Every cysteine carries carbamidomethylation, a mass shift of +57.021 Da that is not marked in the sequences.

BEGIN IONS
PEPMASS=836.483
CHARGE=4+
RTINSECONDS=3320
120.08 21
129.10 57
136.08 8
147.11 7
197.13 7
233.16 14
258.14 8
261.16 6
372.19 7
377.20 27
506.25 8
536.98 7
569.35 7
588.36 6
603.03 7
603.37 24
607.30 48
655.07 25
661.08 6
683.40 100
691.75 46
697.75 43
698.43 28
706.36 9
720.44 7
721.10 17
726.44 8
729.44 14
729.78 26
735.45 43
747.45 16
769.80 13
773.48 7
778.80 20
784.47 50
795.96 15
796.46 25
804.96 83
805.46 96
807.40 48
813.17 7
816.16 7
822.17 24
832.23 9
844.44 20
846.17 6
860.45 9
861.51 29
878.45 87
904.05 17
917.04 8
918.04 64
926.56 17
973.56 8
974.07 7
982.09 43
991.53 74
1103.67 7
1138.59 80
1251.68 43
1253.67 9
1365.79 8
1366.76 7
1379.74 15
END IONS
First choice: TNRLVLIGRNLDKDILKQLFIATVTETEK as its M+1 isotope (probable)
Mods: none | Chemical formula: C149H257N41O45 | Theoretical neutral mass: 3340.9082 Da | Share of listed intensity explained: 77% | Cleavages seen: 18 of 28 | Residues whose order the peaks leave open: T1-R3, L4-N10, L11-D12, T27-E28
Interpreted peaks:
* 120.08 = Imm-F
* 129.10 = y1-H2O
* 147.11 = y1
* 233.16 = int LF-CO
* 258.14 = y2-H2O
* 261.16 = int LF
* 372.19 = b3
* 377.20 = y3
* 506.25 = y4
* 536.98 = b14+++
* 569.35 = b10++
* 607.30 = y5
* 655.07 = b17+++
* 683.40 = b12++
* 697.75 = b18+++
* 706.36 = y6
* 735.45 = b19+++
* 747.45 = b13++
* 784.47 = b20+++
* 795.96 = b14-H2O++
* 796.46 = b14-NH3++
* 804.96 = b14++
* 805.46 = b14++ isotope
* 807.40 = y7
* 822.17 = b21+++
* 860.45 = y8-H2O
* 861.51 = b15++
* 878.45 = y8
* 918.04 = b16++
* 982.09 = b17++
* 991.53 = y9
* 1138.59 = y10
* 1251.68 = y11
* 1365.79 = b12
* 1379.74 = y12

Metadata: The sample comes from Homo sapiens. Protease for the digest: trypsin. Fragmentation method: HCD.